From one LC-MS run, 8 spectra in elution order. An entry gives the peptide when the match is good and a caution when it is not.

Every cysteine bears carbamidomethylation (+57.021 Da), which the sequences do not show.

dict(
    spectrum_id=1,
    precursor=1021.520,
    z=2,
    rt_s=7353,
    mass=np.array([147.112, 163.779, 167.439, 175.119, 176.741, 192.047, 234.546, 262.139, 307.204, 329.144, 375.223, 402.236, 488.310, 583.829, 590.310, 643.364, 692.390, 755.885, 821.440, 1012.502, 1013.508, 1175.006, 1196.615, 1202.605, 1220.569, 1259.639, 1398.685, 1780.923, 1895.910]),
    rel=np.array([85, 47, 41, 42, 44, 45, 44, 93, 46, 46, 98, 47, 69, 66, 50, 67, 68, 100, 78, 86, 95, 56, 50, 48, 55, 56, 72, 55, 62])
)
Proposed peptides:
- KLGGGMVDSFLDEGFLLDK via the M+1 peak, very likely
Formula: C92H145N21O29S
Explained intensity: 48%
Order not fixed by the main ion series: K1-V7, D8-S9, F10-D12, G14-F15
Interpreted peaks:
  375.223 y3
  262.139 y2
  1012.502 precursor-NH3++
  147.112 y1
  821.440 y7
  1398.685 y12
  488.310 y4
  692.390 y6
  643.364 b7
  1895.910 y18-NH3
  1196.615 y10
  1202.605 b12-H2O

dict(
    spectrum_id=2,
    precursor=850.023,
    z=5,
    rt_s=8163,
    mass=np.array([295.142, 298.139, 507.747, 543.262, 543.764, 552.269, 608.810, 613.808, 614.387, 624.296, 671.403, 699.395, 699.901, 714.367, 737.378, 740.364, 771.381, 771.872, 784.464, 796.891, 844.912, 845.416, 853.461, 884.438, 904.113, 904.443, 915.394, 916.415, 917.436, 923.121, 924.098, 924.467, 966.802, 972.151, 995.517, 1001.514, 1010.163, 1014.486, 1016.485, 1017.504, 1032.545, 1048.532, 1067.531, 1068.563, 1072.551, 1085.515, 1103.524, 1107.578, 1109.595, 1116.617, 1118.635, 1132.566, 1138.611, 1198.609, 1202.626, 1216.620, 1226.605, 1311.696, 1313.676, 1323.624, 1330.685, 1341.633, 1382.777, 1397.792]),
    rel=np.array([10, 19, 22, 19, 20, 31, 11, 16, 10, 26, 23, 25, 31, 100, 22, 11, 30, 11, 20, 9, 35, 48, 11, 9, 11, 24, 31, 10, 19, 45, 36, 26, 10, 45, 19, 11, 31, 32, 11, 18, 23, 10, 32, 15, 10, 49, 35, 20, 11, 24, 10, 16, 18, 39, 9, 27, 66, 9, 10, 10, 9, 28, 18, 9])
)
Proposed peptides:
- EGAMSRPFGVALLFGGFDEKGPQLFHLDPSGTFIQYDAK via the M+3 peak, very likely
Formula: C196H288N48O56S
Explained intensity: 45%
Order not fixed by the main ion series: E1-A11, G16-K20, G21-P22, Q23-L27, P29-T32, Q35-K39
Interpreted peaks:
  1226.605 y11
  1085.515 b11-H2O
  972.151 y26+++
  923.121 y25+++
  1198.609 b12-H2O
  1103.524 b11
  1067.531 y19++
  1014.486 b10-H2O
  552.269 b11++
  1341.633 y12
  1216.620 b12
  624.296 y5
  904.443 y24+++ isotope
  737.378 y6
  507.747 b10-H2O++
  543.764 b11-NH3++
  543.262 b11-H2O++
  1132.566 b22++
  613.808 y11++
  904.113 y24+++
  608.810 b12++
  916.415 b9-NH3
  1323.624 y12-H2O
  884.438 y7
  1311.696 b13-H2O

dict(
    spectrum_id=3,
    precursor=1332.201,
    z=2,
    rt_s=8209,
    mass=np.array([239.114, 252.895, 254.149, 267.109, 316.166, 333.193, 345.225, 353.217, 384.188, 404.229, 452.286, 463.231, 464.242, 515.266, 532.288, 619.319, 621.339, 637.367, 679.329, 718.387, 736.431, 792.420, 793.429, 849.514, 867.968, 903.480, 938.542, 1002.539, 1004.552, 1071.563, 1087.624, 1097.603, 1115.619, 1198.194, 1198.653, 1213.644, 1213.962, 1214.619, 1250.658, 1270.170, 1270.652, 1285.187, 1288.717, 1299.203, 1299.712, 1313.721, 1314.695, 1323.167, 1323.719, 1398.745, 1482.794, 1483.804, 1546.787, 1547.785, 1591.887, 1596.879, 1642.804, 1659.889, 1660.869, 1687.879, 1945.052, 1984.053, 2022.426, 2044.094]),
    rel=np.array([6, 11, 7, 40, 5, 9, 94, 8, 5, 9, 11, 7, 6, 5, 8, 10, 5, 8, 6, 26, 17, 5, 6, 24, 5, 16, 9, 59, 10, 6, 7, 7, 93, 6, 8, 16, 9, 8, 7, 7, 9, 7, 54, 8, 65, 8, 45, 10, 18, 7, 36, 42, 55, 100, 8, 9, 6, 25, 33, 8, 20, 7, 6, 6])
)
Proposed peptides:
- HEPVGVVGQVIPWNFPLLM[+15.9949]QAWK via the M+2 peak, toss-up
- HEPVGVVGQVIPWN[+0.9840]FPLLM[+15.9949]QAWK via the M+1 peak, long shot
The 1 Da shift has two readings: isotope or deamidation.
Interpreted peaks, taking the likeliest candidate:
  1547.785 y12 isotope
  1115.619 b11
  1299.712 precursor-CH4SO++ isotope
  1002.539 b10
  1546.787 y12
  1483.804 y12-CH4SO isotope
  267.109 b2
  1482.794 y12-CH4SO
  718.387 b7
  903.480 b9
  452.286 PVGVV internal
  619.319 b6
  938.542 y8-CH4SO
  404.229 y3
  333.193 y2
  1299.203 precursor-CH4SO++
  353.217 PVGV internal
  532.288 y4
  1398.745 b13
  463.231 b4
  1087.624 a11
  254.149 PVG internal
  1097.603 b11-H2O
  679.329 y5
  239.114 a2
  316.166 y2-NH3
  515.266 y4-NH3

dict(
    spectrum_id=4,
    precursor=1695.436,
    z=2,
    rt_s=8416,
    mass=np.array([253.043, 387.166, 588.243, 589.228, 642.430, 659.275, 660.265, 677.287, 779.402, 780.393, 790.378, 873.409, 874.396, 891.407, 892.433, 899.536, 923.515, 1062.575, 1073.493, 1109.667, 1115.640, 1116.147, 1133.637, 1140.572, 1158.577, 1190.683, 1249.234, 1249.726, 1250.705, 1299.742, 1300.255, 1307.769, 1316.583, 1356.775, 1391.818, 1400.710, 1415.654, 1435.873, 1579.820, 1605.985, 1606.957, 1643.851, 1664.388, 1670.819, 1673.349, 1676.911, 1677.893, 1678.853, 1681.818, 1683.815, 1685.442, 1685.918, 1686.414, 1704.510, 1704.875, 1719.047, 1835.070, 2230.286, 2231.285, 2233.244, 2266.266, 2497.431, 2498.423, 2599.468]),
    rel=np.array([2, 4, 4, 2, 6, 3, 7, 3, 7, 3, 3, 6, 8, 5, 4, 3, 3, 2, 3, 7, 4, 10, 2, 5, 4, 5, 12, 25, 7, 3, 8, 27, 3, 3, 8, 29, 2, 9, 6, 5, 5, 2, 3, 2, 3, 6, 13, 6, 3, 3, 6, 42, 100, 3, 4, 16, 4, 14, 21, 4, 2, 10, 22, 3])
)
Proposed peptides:
- QFQSDALTPGLPGLEDLGIKPTPLGAEAIAVLR via the M+2 peak, very likely
Formula: C153H251N39O47
Explained intensity: 79%
Order not fixed by the main ion series: Q1-D5, P9-L11, P12-D16, G18-I19, P21-T22, P23-L24, G25-E27, A28-R33
Interpreted peaks:
  1686.414 precursor-NH3++ isotope
  1685.918 precursor-NH3++
  1400.710 b28-NH3++
  1307.769 y13
  1249.726 y25++ isotope
  2498.423 y25 isotope
  2231.285 y22 isotope
  1719.047 y17
  2230.286 y22
  1249.234 y25++
  1116.147 y22++ isotope
  2497.431 y25
  1435.873 y14
  874.396 b8-NH3
  1300.255 y26++ isotope
  1391.818 y28++
  660.265 b6-NH3
  1109.667 y11
  1685.442 precursor-H2O++
  642.430 y6
  873.409 b8-H2O
  1605.985 y16
  891.407 b8
  1140.572 b11-H2O
  1158.577 b11
  387.166 b3-NH3
  1115.640 y22++
  588.243 b5-H2O
  1299.742 y26++
  790.378 b7
  677.287 b6
  899.536 y9
  659.275 b6-H2O
  589.228 b5-NH3

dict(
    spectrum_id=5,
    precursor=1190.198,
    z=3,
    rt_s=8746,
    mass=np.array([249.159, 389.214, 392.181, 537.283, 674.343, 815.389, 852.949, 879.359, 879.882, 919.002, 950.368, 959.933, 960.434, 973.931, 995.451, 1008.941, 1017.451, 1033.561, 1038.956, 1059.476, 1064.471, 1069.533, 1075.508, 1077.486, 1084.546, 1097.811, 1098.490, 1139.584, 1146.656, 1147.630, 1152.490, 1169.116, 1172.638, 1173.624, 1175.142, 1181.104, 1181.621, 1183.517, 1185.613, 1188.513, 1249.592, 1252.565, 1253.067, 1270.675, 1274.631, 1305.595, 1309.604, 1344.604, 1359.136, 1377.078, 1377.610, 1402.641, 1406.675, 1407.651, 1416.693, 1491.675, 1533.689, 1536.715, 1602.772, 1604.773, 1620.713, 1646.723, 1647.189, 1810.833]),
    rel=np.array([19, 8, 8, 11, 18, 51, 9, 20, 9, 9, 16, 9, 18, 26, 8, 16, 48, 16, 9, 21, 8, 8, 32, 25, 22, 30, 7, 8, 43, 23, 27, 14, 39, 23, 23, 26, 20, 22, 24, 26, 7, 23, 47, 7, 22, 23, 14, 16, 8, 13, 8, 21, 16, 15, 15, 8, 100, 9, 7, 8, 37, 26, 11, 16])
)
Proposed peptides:
- IYDEGGEDAIKGGGEGGGFHSPMDIFDMFFGTGR via the M+2 peak, very likely
Formula: C157H224N40O52S2
Explained intensity: 43%
Order not fixed by the main ion series: I1-D3, E4-D8, G14-E15, G16-H20, P22-I25, F26-D27, M28-F29, F30-R34
Interpreted peaks:
  1533.689 y13
  815.389 y7
  1017.451 b21++
  1253.067 y24++ isotope
  1620.713 y14
  1188.513 y23++
  973.931 b20++
  1077.486 y9
  1252.565 y24++
  1305.595 b13
  1183.517 precursor-H2O+++
  1059.476 y9-H2O
  249.159 a2
  950.368 b9
  1344.604 y26++
  1008.941 b21-NH3++
  537.283 y5
  392.181 b3
  1491.675 b15

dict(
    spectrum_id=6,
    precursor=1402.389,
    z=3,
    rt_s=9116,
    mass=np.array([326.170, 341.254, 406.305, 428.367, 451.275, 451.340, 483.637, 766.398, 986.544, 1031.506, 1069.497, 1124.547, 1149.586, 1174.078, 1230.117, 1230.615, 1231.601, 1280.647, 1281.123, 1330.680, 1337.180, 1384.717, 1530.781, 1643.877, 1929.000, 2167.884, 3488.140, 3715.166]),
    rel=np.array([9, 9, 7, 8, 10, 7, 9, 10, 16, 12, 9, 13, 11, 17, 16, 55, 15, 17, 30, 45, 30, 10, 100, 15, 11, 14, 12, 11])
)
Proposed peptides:
- TIPLDGSFFCYTRHEPVGVVGQVIPWNFPLLMQAWK via the M+2 peak, toss-up
Interpreted peaks:
  1530.781 y12
  1230.615 y10-NH3
  1337.180 b24++
  1280.647 b23++
  986.544 y8
  1643.877 y13
  326.170 PLD internal

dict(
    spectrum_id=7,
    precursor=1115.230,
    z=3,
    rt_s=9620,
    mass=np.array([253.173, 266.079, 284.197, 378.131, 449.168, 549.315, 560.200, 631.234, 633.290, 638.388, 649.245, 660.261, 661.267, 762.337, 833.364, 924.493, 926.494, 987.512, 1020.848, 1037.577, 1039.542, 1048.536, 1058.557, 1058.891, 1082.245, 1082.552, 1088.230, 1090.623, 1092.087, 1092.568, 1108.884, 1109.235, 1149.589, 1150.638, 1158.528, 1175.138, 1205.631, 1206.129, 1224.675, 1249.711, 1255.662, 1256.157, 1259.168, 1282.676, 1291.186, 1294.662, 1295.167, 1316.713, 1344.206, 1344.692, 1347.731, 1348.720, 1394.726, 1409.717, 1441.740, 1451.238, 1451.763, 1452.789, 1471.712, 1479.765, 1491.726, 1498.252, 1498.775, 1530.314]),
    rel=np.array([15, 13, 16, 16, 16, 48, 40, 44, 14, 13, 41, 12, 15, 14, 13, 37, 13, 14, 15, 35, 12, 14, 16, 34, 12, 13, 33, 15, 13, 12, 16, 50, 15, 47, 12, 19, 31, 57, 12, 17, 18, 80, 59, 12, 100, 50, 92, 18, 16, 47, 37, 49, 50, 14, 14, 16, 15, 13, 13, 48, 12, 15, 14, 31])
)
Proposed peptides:
- EAFDDAIAVLDNLKDESYKDSTLIM[+15.9949]QLLR via the M+1 peak, very likely
Formula: C146H236N36O51S
Explained intensity: 41%
Order not fixed by the main ion series: E1-F3, D4-A6, N12-D20, S21-Q26, L27-R29
Interpreted peaks:
  1291.186 y22++
  1256.157 y21++ isotope
  1206.129 y20++
  1109.235 precursor-NH3+++
  1479.765 y12-NH3
  631.234 b6-H2O
  649.245 b6
  560.200 b5-H2O
  1347.731 y23++
  1255.662 y21++
  1316.713 y11-NH3
  378.131 FDD internal
  284.197 IAV internal
  1108.884 precursor-H2O+++
  449.168 AFDD internal
  1090.623 y9
  1149.589 y19++
  1498.252 y26++
  762.337 b7
  1092.087 y18++
  833.364 b8
  1471.712 b26++
  1282.676 y22-NH3++

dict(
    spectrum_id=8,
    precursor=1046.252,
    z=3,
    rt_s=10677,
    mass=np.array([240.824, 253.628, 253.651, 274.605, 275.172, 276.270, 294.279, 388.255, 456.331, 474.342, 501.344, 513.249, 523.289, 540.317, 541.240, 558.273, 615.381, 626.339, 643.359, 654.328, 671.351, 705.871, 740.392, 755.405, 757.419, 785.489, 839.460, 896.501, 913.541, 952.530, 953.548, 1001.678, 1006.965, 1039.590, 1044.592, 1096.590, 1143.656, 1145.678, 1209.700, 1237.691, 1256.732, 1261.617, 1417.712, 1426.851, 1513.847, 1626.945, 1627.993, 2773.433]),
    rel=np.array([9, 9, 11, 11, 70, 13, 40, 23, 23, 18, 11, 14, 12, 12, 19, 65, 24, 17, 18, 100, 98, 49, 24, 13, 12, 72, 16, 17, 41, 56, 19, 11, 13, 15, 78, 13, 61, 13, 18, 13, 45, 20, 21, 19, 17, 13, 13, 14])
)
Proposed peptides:
- AMAGNIIPAIATTNAVISGIIVMQGLNILAGK via the M+1 peak, likely
- AMAGNIIPAIATTN[+0.9840]AVISGIIVMQGLNILAGK, long shot
The 1 Da shift has two readings: isotope or deamidation.
Interpreted peaks, taking the likeliest candidate:
  654.328 b7-NH3
  671.351 b7
  1044.592 y10
  785.489 y8
  275.172 y3
  558.273 b6
  1143.656 y11
  952.530 b10
  1256.732 y12
  913.541 y9
  615.381 y6
  388.255 y4
  1426.851 y14
  541.240 b6-NH3
  643.359 a7
  1513.847 y15
  839.460 b9
  1626.945 y16
  501.344 y5

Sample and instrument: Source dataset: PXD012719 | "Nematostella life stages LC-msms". The sample originates from Nematostella vectensis. The sample was digested using trypsin. Instrument: Q Exactive; fragmentation: HCD.